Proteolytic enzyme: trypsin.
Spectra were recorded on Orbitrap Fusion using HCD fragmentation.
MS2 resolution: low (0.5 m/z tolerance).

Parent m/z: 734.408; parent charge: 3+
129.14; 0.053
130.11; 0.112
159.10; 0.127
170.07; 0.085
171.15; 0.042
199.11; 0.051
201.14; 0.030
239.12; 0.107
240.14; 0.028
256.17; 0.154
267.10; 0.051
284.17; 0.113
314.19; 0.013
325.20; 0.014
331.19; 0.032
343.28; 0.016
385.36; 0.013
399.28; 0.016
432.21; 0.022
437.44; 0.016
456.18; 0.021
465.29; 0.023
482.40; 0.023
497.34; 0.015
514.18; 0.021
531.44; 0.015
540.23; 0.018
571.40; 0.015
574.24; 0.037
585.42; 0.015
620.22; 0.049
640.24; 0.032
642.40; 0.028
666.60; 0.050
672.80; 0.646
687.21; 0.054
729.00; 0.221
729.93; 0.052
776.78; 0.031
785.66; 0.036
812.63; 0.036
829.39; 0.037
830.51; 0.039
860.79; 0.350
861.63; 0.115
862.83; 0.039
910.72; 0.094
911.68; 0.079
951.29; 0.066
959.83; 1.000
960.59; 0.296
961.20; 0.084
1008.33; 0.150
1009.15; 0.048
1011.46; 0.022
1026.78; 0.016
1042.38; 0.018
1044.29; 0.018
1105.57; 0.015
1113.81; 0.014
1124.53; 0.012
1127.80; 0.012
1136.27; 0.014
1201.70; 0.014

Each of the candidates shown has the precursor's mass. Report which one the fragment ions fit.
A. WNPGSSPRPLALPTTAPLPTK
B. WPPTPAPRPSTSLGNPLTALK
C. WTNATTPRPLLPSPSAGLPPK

B, that is, WPPTPAPRPSTSLGNPLTALK.

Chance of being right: 0.99
Fragment ions: 331.19 y3 +ALK; 432.21 y4 +T; 642.40 y6 +PL; 1201.70 y12; 776.78 y15(2+) +PRP; 860.79 y17(2+) +PA; 574.24 y17(3+); 910.72 y18(2+) +T; 959.83 y19(2+) +P; 640.24 y19(3+); 1008.33 y20(2+) +P; 672.80 y20(3+); 284.17 b2 +WP; 482.40 b4 +PT; 129.14 y1-H2O; 130.11 y1-NH3; 256.17 a2; 159.10 W immonium